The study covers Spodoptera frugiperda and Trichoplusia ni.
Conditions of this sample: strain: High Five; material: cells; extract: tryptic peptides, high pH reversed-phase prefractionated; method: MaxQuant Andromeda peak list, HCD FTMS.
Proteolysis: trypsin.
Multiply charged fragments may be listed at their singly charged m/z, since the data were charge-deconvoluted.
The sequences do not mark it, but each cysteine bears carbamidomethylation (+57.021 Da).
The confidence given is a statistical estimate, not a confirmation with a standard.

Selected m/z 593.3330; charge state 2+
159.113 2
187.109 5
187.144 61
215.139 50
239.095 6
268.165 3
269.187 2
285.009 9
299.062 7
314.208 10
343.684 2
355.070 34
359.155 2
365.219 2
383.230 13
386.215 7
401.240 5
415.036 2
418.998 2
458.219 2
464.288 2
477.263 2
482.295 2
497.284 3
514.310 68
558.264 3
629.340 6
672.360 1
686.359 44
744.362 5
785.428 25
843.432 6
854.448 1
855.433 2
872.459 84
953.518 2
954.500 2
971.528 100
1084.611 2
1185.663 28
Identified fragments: 514.310 [y4], 629.340 [y5 +D], 686.359 [y6 +G], 343.684 [y6(2+)], 785.428 [y7 +V], 872.459 [y8 +S], 971.528 [y9 +V], 1084.611 [y10 +I], 215.139 [b2 +TI], 314.208 [b3 +V], 401.240 [b4 +S], 672.360 [b7 +VGD], 497.284 [y4-NH3], 854.448 [y8-H2O], 855.433 [y8-NH3], 953.518 [y9-H2O], 954.500 [y9-NH3], 477.263 [y9-H2O(2+)], 383.230 [b4-H2O], 482.295 [b5-H2O], 187.144 [a2], 1185.663 [precursor], 159.113 [internal VS-CO], 187.109 [internal VS], 359.155 [internal SVGD]
Proposed peptide: TIVSVGDPNRK (confidence 99%)
Mods: none
Elemental formula: C50H88N16O17
Theoretical neutral mass: 1184.6513 Da
Intensity explained: 85%
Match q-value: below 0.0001
Neutral mass: 1184.651 Da